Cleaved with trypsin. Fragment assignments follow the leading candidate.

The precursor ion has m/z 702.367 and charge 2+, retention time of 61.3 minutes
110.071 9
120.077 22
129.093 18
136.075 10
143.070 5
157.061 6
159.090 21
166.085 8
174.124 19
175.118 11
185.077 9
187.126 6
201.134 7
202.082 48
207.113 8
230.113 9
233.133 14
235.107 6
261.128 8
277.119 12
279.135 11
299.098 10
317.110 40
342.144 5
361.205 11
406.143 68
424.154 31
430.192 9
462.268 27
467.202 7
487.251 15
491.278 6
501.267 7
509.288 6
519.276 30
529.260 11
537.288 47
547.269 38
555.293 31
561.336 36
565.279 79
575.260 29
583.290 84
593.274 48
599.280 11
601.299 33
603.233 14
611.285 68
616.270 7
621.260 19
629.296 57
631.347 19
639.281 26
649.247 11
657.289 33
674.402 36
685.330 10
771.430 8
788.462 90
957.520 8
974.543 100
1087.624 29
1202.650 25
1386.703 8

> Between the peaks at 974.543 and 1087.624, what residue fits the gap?
A gap of 113.081 fits leucine or isoleucine (L/I), residue mass 113.084.

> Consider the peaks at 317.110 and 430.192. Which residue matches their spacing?
Delta = 113.082; match: leucine or isoleucine (L/I) (residue mass 113.084).

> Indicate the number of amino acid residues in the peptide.
Residue count: 12.

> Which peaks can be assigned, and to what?
ion	m/z
y1	175.118
y4	462.268
y5	561.336
y7	788.462
y8	974.543
y9	1087.624
y10	1202.650
b2	202.082
b3	317.110
b4	430.192
b5	616.270
y7-NH3	771.430
y8-NH3	957.520
b3-H2O	299.098
Imm-W	159.090

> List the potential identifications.
NSDLWNLVTSVR (confidence 99%)